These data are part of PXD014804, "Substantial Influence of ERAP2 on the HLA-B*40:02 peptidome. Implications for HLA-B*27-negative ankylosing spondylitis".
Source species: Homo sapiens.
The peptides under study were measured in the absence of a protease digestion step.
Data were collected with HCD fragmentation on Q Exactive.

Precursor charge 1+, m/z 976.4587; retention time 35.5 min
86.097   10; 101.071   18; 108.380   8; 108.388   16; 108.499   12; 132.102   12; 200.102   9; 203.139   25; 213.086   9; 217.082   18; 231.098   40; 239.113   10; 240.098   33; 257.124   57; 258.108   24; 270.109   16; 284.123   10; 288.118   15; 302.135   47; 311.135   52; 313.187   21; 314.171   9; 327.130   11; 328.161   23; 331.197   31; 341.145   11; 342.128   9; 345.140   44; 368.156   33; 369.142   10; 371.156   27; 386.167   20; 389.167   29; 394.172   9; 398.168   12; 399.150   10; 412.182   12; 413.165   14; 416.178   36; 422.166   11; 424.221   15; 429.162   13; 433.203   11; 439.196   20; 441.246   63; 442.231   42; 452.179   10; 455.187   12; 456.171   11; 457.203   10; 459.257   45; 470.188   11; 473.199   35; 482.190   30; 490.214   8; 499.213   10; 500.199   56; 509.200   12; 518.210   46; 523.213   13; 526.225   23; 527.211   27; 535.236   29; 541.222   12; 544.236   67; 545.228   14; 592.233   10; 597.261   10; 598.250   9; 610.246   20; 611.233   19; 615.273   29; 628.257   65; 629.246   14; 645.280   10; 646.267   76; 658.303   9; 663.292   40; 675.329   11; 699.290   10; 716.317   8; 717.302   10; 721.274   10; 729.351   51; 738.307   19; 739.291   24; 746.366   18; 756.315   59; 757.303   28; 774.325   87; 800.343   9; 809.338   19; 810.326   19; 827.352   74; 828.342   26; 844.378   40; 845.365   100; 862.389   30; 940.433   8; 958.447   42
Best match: TEASEQQAL
Posterior probability: 0.99
Modifications: none; Theoretical neutral mass: 975.4509 Da; Matched intensity: 61%; Protein match: Nucleoporin NUP188 (NUP188, Q5SRE5); Organism: Homo sapiens; Precursor neutral mass: 975.451 Da
Peak labels:
m/z 86.097: immonium L/I
m/z 101.071: immonium Q
m/z 132.102: y1+
m/z 200.102: internal QA
m/z 203.139: y2+
m/z 217.082: internal SE
m/z 231.098: b2+
m/z 240.098: internal EQ-H2O
m/z 257.124: internal QQ
m/z 258.108: internal EQ
m/z 270.109: internal EAS-H2O
m/z 288.118: internal EAS
m/z 302.135: b3+
m/z 313.187: y3-H2O+
m/z 327.130: internal SEQ-H2O
m/z 328.161: internal QQA
m/z 331.197: y3+
m/z 345.140: internal SEQ
m/z 368.156: internal EQQ-H2O
m/z 371.156: b4-H2O+
m/z 386.167: internal EQQ
m/z 389.167: b4+
m/z 416.178: internal ASEQ
m/z 441.246: y4-H2O+
m/z 442.231: y4-NH3+
m/z 457.203: internal EQQA
m/z 459.257: y4+
m/z 473.199: internal SEQQ
m/z 490.214: a5+
m/z 500.199: b5-H2O+
m/z 518.210: b5+
m/z 628.257: b6-H2O+
m/z 629.246: b6-NH3+
m/z 646.267: b6+
m/z 658.303: y6-NH3+
m/z 675.329: y6+
m/z 746.366: y7+
m/z 756.315: b7-H2O+
m/z 757.303: b7-NH3+
m/z 774.325: b7+
m/z 827.352: b8-H2O+
m/z 828.342: b8-NH3+
m/z 845.365: b8+
m/z 958.447: p-H2O+